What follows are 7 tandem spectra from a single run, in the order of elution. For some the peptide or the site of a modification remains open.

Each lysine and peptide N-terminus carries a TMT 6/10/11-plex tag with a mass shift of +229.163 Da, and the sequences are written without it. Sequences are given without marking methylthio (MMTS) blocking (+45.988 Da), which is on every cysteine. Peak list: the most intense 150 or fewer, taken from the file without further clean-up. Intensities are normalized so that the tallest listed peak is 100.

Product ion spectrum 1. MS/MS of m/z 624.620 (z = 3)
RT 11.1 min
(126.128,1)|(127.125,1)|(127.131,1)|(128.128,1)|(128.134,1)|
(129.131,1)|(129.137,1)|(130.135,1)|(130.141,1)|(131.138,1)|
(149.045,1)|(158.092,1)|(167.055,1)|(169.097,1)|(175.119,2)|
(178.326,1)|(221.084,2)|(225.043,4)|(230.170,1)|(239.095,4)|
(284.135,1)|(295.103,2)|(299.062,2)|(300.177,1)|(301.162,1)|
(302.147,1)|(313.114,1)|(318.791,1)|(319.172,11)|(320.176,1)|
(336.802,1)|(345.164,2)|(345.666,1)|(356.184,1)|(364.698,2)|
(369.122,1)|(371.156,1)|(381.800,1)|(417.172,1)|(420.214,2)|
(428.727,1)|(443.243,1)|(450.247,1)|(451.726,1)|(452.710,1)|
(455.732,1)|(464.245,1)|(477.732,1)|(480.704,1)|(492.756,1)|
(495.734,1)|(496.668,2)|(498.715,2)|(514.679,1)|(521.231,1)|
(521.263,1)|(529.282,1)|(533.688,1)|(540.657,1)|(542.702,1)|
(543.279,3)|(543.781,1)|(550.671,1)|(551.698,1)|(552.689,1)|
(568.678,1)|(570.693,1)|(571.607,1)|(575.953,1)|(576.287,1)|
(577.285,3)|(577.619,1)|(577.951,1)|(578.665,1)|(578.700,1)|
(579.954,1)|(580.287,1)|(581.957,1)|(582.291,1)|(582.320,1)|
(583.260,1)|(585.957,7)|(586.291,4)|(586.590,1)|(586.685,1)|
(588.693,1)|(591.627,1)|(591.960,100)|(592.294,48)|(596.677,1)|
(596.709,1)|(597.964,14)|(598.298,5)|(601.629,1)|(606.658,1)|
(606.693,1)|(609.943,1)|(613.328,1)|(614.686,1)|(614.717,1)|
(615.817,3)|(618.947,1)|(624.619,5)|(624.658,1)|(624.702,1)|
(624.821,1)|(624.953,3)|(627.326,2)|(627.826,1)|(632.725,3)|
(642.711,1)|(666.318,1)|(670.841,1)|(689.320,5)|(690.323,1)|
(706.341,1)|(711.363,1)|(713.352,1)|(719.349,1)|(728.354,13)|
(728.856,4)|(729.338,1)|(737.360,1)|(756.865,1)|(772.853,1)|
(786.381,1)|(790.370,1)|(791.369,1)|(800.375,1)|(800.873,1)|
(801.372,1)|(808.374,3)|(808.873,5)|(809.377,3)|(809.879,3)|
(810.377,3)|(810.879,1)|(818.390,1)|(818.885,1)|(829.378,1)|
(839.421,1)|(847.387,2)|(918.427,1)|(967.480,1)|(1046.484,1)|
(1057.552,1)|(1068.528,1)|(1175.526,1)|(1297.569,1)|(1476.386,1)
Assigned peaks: 126.128 reporter, 127.125 reporter, 127.131 reporter, 128.128 reporter, 128.134 reporter, 129.131 reporter, 129.137 reporter, 130.135 reporter, 130.141 reporter, 131.138 reporter, 158.092 y1-NH3, 169.097 int. PA, 175.119 y1, 230.170 whole tag, 300.177 b4-H3PO4^2+, 301.162 y3-H2O, 302.147 y3-NH3, 319.172 y3, 320.176 y3 isotope, 345.164 y7^2+, 345.666 y7^2+ isotope, 364.698 b5-H3PO4^2+, 371.156 int. PASD, 417.172 y4-NH3, 428.727 b6-H3PO4^2+, 443.243 b3-H3PO4, 464.245 b7-H3PO4^2+, 492.756 b8-H3PO4^2+, 521.231 y5, 543.279 b9-H3PO4^2+, 543.781 b9-H3PO4^2+ isotope, 583.260 b9-H2O^2+, 591.960 prec-H3PO4^3+, 592.294 prec-H3PO4^3+ isotope, 618.947 prec-NH3^3+, 624.619 prec^3+, 627.326 b11-H3PO4^2+, 627.826 b11-H3PO4^2+ isotope, 666.318 y13^2+, 670.841 b12-H3PO4^2+, 689.320 y7, 690.323 y7 isotope, 728.354 b13-H3PO4^2+, 728.856 b13-H3PO4^2+ isotope, 729.338 y15-H2O^2+, 756.865 b14-H3PO4^2+, 790.370 y8, 791.369 y8 isotope, 800.375 b15-H3PO4^2+, 800.873 b15-H3PO4^2+ isotope, 801.372 b15-H3PO4^2+ 2nd isotope, 829.378 y9-H2O, 847.387 y9, 918.427 y10, 1046.484 y11, 1175.526 y12
Plausible peptides:
1. S(ph)GSREQAGTPASDGSR [60%]
2. SGS(ph)REQAGTPASDGSR [40%]
Localization is not certain.

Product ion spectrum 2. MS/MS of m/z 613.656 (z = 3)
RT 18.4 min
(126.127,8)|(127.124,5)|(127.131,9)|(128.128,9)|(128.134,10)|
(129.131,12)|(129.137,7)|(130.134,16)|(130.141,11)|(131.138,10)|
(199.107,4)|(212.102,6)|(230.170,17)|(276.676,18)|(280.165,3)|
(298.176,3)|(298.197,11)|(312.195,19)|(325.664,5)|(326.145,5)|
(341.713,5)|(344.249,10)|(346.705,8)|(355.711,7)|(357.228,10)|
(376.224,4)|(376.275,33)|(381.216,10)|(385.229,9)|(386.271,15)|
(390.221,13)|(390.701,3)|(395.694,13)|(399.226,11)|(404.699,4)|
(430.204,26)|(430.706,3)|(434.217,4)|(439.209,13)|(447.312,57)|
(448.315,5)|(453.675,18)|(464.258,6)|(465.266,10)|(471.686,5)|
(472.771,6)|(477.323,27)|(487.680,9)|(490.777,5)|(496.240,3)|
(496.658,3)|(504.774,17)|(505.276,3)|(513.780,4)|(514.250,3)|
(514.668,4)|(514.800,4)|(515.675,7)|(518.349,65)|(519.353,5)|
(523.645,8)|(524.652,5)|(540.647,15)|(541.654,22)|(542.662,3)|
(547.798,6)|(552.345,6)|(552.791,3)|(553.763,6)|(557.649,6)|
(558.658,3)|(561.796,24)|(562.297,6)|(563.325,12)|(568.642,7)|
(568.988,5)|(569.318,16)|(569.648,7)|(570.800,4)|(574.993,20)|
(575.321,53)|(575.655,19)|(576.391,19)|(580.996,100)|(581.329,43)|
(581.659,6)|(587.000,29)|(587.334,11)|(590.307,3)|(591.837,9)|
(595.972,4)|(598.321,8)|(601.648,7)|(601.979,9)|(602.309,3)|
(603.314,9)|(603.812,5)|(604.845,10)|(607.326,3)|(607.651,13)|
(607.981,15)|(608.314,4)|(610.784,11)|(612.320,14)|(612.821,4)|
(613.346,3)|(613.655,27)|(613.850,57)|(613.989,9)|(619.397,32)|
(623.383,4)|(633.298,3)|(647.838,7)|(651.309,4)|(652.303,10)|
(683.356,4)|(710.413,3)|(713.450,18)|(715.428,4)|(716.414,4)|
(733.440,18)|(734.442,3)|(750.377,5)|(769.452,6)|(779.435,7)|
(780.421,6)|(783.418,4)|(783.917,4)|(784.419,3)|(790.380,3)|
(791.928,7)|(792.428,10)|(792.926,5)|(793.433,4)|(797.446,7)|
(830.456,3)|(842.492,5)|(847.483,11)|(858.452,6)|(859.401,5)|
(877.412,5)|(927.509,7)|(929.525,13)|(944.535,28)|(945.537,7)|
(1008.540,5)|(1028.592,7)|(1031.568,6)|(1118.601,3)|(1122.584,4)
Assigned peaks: 126.127 reporter, 127.124 reporter, 127.131 reporter, 128.128 reporter, 128.134 reporter, 129.131 reporter, 129.137 reporter, 130.134 reporter, 130.141 reporter, 131.138 reporter, 212.102 int. PN, 230.170 whole tag, 276.676 b3-H3PO4^2+, 312.195 b4-H3PO4^2+, 325.664 b3^2+, 326.145 int. PNN, 355.711 b5-H3PO4^2+, 376.275 y1, 386.271 b1, 395.694 b5-H2O^2+, 399.226 b6-H3PO4^2+, 404.699 b5^2+, 439.209 b6-H2O^2+, 447.312 y2, 448.315 y2 isotope, 464.258 y7-NH3^2+, 472.771 y7^2+, 504.774 b8-H3PO4^2+, 505.276 b8-H3PO4^2+ isotope, 518.349 y3, 519.353 y3 isotope, 552.345 b3-H3PO4, 553.763 b8^2+, 561.796 b9-H3PO4^2+, 562.297 b9-H3PO4^2+ isotope, 580.996 prec-H3PO4^3+, 581.329 prec-H3PO4^3+ isotope, 581.659 prec-H3PO4^3+ 2nd isotope, 607.651 prec-H2O^3+, 607.981 prec-H2O^3+ isotope, 608.314 prec-H2O^3+ 2nd isotope, 610.784 b9^2+, 613.655 prec^3+, 613.989 prec^3+ isotope, 619.397 y4, 623.383 b4-H3PO4, 633.298 b3-NH3, 647.838 b11-H3PO4^2+, 652.303 b10-H2O^2+, 683.356 b12-H3PO4^2+, 710.413 b5-H3PO4, 715.428 y5-H2O, 716.414 y5-NH3, 733.440 y5, 734.442 y5 isotope, 790.380 b5-H2O, 797.446 b6-H3PO4, 830.456 y6-NH3, 847.483 y6, 877.412 b6-H2O, 927.509 y7-NH3, 944.535 y7, 945.537 y7 isotope, 1008.540 b8-H3PO4, 1031.568 y8, 1118.601 y9, 1122.584 b9-H3PO4
Plausible peptides:
1. RPS(ph)ASSPNNTAAK [99%]

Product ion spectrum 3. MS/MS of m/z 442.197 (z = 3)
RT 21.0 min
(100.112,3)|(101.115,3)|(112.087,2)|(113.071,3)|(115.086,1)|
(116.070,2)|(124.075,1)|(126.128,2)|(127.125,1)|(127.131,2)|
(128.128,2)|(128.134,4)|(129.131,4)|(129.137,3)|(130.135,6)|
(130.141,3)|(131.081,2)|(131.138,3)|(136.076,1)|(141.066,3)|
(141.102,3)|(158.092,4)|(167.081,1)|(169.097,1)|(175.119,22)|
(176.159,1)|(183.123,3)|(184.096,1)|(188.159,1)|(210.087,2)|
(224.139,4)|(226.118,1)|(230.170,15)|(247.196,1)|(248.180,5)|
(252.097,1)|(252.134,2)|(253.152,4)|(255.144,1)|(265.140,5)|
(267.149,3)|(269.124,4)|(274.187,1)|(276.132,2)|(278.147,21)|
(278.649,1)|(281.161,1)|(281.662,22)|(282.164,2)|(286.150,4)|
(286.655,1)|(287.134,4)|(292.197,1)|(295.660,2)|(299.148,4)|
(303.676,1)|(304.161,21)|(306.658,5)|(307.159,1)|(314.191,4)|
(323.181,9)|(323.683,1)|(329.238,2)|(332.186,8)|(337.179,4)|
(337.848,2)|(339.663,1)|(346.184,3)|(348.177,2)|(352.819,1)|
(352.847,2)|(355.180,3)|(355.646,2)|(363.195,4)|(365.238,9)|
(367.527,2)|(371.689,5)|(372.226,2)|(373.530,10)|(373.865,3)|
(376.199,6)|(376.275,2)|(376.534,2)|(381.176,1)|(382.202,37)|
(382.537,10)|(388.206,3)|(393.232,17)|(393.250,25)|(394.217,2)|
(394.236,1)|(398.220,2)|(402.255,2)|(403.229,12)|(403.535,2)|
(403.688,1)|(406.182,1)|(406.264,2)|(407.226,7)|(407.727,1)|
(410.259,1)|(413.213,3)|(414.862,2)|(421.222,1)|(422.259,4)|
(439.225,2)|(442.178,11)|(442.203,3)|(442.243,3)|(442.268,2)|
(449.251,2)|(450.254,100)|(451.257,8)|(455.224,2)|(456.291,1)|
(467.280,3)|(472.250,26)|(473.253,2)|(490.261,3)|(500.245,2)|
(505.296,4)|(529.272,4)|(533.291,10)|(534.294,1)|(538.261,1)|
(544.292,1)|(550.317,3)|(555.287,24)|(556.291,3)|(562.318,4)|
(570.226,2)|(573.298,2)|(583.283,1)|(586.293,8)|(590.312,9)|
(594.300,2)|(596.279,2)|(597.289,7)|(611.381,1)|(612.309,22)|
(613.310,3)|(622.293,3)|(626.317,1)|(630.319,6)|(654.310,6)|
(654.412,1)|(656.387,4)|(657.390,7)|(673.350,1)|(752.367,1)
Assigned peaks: 112.087 R-NH3 immonium, 126.128 reporter, 127.125 reporter, 127.131 reporter, 128.128 reporter, 128.134 reporter, 129.131 reporter, 129.137 reporter, 130.135 reporter, 130.141 reporter, 131.138 reporter, 136.076 Y immonium, 158.092 y1-NH3, 175.119 y1, 230.170 whole tag, 286.150 y2-H2O, 287.134 y2-NH3, 304.161 y2, 355.646 y6-H2O^2+, 365.238 a1, 393.232 b1, 394.236 b1 isotope, 403.229 y3, 422.259 a2, 450.254 b2, 451.257 b2 isotope, 472.250 y4-H3PO4, 473.253 y4-H3PO4 isotope, 533.291 b3-CH4SO, 534.294 b3-CH4SO isotope, 570.226 y4, 573.298 y5-H3PO4, 590.312 b4-CH4SO, 597.289 b3, 626.317 a4, 630.319 y6-H3PO4, 654.310 b4
Plausible peptides:
1. YGM(ox)GTS(ph)VER [95%]

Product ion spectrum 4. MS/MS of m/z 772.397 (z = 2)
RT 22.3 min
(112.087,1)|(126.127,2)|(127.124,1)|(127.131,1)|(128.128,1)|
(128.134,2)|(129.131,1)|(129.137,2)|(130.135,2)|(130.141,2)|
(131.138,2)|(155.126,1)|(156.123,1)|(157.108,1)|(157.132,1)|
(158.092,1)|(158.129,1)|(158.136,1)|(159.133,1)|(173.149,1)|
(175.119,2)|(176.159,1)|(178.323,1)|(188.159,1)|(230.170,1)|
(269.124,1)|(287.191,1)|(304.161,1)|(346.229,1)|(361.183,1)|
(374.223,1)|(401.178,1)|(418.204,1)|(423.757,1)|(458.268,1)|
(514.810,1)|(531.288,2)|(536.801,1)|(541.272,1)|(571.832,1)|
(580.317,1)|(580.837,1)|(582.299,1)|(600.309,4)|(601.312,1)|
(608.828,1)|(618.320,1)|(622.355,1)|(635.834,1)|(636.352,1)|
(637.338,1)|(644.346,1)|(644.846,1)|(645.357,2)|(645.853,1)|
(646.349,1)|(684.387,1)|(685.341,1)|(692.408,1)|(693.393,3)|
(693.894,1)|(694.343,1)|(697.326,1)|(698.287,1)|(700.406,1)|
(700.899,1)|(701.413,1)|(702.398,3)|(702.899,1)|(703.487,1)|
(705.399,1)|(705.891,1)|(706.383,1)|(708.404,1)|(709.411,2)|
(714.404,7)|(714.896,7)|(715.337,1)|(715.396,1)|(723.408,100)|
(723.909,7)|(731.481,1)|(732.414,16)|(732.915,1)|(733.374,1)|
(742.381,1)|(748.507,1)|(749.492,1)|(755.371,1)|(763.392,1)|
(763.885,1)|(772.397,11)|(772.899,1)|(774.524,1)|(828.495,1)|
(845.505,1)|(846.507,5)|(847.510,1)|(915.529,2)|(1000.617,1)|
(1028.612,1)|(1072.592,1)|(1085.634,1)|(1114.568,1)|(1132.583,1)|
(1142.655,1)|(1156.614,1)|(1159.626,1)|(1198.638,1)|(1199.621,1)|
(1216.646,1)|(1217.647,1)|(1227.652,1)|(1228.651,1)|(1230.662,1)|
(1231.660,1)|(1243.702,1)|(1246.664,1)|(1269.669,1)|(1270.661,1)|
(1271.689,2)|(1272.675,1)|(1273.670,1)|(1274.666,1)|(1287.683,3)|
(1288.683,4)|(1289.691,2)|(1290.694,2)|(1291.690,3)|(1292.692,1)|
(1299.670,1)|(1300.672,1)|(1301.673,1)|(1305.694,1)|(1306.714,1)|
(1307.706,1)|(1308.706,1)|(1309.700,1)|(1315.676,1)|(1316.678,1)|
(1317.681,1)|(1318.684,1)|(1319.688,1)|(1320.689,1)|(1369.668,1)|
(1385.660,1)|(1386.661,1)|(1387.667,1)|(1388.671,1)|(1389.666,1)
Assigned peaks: 112.087 R-NH3 immonium, 126.127 reporter, 127.124 reporter, 127.131 reporter, 128.128 reporter, 128.134 reporter, 129.131 reporter, 129.137 reporter, 130.135 reporter, 130.141 reporter, 131.138 reporter, 157.108 y1-H2O, 158.092 y1-NH3, 175.119 y1, 230.170 whole tag, 287.191 b1, 304.161 y2, 346.229 a2, 361.183 y3, 374.223 b2, 401.178 y4-NH3, 418.204 y4, 458.268 b5-H3PO4^2+, 514.810 b6-H3PO4^2+, 531.288 y5, 536.801 y8-H3PO4^2+, 571.832 b8-H3PO4^2+, 580.317 y9-H3PO4^2+, 600.309 y6-H3PO4, 601.312 y6-H3PO4 isotope, 636.352 b9-H3PO4^2+, 685.341 b9^2+, 698.287 y6, 703.487 a3, 715.337 y7-H3PO4, 723.408 prec-H3PO4^2+, 723.909 prec-H3PO4^2+ isotope, 731.481 b3, 763.392 prec-H2O^2+, 763.885 prec-NH3^2+, 772.397 prec^2+, 772.899 prec^2+ isotope, 828.495 b4-H2O, 846.507 b4, 847.510 b4 isotope, 915.529 b5-H3PO4, 1028.612 b6-H3PO4, 1072.592 y8-H3PO4, 1085.634 b7-H3PO4, 1142.655 b8-H3PO4, 1159.626 y9-H3PO4, 1271.689 b9-H3PO4, 1369.668 b9
Plausible peptides:
1. GSKDS(ph)LGGER [90%]

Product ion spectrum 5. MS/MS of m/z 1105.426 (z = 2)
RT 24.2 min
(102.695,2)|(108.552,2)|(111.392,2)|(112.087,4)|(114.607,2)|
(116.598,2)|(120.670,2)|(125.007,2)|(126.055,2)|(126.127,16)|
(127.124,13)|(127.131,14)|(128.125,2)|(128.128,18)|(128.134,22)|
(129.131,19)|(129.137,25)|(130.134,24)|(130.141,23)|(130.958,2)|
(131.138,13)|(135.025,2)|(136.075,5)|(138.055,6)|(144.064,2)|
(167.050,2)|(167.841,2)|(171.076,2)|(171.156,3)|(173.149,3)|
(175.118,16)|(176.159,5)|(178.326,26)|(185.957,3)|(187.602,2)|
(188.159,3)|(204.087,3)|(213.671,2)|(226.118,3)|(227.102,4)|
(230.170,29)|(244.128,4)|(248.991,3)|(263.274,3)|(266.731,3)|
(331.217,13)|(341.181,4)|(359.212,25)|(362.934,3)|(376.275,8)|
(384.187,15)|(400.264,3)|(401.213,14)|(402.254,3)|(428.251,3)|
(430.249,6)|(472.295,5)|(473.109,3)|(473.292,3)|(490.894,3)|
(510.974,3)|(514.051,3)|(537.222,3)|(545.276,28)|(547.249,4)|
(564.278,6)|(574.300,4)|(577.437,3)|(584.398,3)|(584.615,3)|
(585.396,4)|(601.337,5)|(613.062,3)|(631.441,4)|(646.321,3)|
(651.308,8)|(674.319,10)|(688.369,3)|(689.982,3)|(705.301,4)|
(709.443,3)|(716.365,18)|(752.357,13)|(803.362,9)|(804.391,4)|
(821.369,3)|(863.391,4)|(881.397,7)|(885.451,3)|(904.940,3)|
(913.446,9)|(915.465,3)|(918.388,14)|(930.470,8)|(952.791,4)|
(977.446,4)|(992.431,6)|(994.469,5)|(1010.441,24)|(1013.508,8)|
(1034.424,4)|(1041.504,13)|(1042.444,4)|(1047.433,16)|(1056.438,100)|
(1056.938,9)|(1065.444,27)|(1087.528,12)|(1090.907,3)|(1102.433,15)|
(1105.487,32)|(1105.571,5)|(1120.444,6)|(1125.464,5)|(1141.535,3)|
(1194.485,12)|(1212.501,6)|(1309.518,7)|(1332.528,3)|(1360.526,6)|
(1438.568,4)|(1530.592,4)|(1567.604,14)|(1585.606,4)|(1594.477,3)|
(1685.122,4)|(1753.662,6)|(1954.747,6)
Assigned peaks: 112.087 R-NH3 immonium, 126.127 reporter, 127.124 reporter, 127.131 reporter, 128.125 reporter, 128.128 reporter, 128.134 reporter, 129.131 reporter, 129.137 reporter, 130.134 reporter, 130.141 reporter, 131.138 reporter, 136.075 Y immonium, 175.118 y1, 227.102 int. PE, 230.170 whole tag, 331.217 a1, 359.212 b1, 384.187 y3-NH3, 401.213 y3, 402.254 a2, 430.249 b2, 545.276 b3, 547.249 y4-NH3, 564.278 y4, 646.321 a4, 651.308 y5, 674.319 b4, 752.357 y6, 803.362 b5, 863.391 y7-H2O, 881.397 y7, 918.388 b6, 992.431 y8-H2O, 1010.441 y8, 1056.438 prec-H3PO4^2+, 1056.938 prec-H3PO4^2+ isotope, 1102.433 b8-H3PO4, 1125.464 y9, 1194.485 y10-H3PO4, 1309.518 y11-H3PO4, 1360.526 b10-H3PO4, 1438.568 y12-H3PO4, 1567.604 y13-H3PO4, 1753.662 y15-H3PO4
Plausible peptides:
1. EADEEDS(ph)DEETSYPER [99%]

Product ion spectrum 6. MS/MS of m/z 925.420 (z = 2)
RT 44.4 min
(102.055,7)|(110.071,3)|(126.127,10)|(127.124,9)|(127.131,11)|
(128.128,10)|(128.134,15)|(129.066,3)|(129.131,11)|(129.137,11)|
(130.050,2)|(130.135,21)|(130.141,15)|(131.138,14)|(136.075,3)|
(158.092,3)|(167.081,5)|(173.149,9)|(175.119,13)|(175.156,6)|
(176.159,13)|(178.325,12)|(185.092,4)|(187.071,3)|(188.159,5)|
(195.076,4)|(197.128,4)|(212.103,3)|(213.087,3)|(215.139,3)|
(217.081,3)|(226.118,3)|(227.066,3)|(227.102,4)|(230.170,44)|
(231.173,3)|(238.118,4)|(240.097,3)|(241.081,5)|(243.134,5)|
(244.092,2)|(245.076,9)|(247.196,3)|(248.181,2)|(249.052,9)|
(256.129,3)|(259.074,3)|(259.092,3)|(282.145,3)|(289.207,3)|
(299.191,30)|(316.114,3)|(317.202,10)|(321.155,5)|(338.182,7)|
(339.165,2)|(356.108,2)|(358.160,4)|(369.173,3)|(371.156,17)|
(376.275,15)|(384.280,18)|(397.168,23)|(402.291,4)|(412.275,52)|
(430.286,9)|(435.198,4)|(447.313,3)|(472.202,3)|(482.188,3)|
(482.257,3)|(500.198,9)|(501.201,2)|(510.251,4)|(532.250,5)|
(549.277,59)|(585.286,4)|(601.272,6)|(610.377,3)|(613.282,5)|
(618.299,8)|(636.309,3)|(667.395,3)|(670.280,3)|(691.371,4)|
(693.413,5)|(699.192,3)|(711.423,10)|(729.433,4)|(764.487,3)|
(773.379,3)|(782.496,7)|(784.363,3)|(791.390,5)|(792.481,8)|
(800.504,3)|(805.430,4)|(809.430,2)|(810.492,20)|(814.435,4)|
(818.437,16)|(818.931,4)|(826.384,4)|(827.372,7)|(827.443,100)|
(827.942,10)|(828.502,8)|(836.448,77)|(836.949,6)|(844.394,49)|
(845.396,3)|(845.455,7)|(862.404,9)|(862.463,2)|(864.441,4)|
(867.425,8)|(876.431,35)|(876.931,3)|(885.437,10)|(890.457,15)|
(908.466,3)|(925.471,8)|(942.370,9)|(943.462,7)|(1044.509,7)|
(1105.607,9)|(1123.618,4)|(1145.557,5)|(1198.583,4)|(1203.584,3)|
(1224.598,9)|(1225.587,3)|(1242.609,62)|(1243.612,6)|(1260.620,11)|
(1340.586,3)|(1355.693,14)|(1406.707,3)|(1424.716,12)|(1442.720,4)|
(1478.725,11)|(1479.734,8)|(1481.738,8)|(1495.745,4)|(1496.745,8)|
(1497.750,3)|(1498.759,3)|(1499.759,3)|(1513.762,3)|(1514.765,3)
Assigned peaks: 102.055 E immonium, 126.127 reporter, 127.124 reporter, 127.131 reporter, 128.128 reporter, 128.134 reporter, 129.131 reporter, 129.137 reporter, 130.135 reporter, 130.141 reporter, 131.138 reporter, 136.075 Y immonium, 158.092 y1-NH3, 175.119 y1, 230.170 whole tag, 231.173 whole tag isotope, 321.155 y2-NH3, 338.182 y2, 369.173 a1, 397.168 b1, 412.275 b2-H3PO4, 435.198 y3-NH3, 482.257 a2, 510.251 b2, 532.250 y4-NH3, 549.277 y4, 610.377 b4-H3PO4, 618.299 y5-H3PO4, 711.423 b5-H3PO4, 791.390 b5-H2O, 810.492 b6-H3PO4, 844.394 y7-H3PO4, 845.396 y7-H3PO4 isotope, 876.431 prec-H3PO4^2+, 876.931 prec-H3PO4^2+ isotope, 890.457 b6-H2O, 908.466 b6, 942.370 y7, 943.462 y8-H3PO4, 1044.509 y9-H3PO4, 1145.557 y10-H3PO4, 1203.584 b9-H3PO4, 1242.609 y11-H3PO4, 1243.612 y11-H3PO4 isotope, 1340.586 y11, 1355.693 y12-H3PO4
Plausible peptides:
1. S(ph)LPTTVPES(ph)PNYR [99%]

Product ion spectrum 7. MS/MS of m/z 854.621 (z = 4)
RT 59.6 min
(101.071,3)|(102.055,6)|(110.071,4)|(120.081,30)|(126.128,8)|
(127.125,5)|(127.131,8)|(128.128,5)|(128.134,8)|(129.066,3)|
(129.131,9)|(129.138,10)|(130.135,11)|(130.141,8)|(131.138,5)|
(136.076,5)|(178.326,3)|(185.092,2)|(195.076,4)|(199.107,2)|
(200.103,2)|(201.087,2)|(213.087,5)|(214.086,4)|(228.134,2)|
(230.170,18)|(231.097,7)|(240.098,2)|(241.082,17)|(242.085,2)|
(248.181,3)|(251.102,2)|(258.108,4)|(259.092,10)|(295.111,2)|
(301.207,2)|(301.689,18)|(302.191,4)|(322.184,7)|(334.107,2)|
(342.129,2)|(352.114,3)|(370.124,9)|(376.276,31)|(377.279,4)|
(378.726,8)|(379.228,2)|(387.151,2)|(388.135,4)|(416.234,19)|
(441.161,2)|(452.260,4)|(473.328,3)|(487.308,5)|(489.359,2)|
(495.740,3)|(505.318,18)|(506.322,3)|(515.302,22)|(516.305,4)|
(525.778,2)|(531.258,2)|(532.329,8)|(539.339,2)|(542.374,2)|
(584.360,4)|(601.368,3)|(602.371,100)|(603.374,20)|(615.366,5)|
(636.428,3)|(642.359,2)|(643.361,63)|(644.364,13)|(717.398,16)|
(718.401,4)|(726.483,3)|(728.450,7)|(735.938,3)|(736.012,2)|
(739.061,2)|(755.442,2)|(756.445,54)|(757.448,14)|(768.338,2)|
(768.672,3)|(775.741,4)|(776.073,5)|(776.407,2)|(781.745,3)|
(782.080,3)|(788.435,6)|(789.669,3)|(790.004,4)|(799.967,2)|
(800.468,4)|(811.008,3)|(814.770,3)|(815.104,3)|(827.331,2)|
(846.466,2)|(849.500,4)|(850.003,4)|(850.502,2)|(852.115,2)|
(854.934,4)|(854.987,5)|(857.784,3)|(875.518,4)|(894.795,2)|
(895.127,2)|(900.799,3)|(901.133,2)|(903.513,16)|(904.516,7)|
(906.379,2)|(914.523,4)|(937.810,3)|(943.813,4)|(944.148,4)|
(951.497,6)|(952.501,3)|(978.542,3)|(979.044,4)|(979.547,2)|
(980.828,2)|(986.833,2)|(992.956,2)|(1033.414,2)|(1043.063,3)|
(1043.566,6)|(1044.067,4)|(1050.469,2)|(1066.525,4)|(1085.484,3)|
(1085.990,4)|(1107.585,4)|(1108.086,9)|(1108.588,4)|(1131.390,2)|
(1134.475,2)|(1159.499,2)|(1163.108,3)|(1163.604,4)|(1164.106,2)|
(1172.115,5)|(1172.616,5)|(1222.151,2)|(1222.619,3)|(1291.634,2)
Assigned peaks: 101.071 Q immonium, 102.055 E immonium, 110.071 H immonium, 120.081 F immonium, 126.128 reporter, 127.125 reporter, 127.131 reporter, 128.128 reporter, 128.134 reporter, 129.131 reporter, 129.138 reporter, 130.135 reporter, 130.141 reporter, 131.138 reporter, 136.076 Y immonium, 185.092 int. DP-CO, 213.087 int. DP, 228.134 int. VQ, 230.170 whole tag, 295.111 int. FM(ox), 301.207 b1, 301.689 y3^2+, 302.191 y3^2+ isotope, 334.107 int. M(ox)AD, 342.129 int. DPE, 376.276 y1, 377.279 y1 isotope, 416.234 b2, 487.308 a3, 505.318 y2, 506.322 y2 isotope, 515.302 b3, 516.305 b3 isotope, 584.360 y3-H2O, 602.371 y3, 603.374 y3 isotope, 615.366 a4, 643.361 b4, 644.364 b4 isotope, 717.398 y4, 718.401 y4 isotope, 728.450 a5, 756.445 b5, 757.448 b5 isotope, 788.435 y5, 875.518 a6, 903.513 b6, 904.516 b6 isotope, 951.497 y6, 952.501 y6 isotope, 1066.525 y7, 1134.475 y18-H3PO4^2+, 1172.616 b9-CH4SO, 1222.619 y9, 1291.634 y10-H3PO4
Plausible peptides:
1. ADVQLFM(ox)ADDAYS(ph)HHS(ph)GVDYADPEK [45%]
2. ADVQLFM(ox)ADDAY(ph)SHHS(ph)GVDYADPEK [35%]
3. ADVQLFM(ox)ADDAY(ph)S(ph)HHSGVDYADPEK [15%]
Localization is not certain.

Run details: Sample species: Mus musculus. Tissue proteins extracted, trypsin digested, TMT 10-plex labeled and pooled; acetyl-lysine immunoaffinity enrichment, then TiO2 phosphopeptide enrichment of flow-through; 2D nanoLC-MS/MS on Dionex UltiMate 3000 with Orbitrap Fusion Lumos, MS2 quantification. For digestion, trypsin was used. Measured on Orbitrap Fusion Lumos.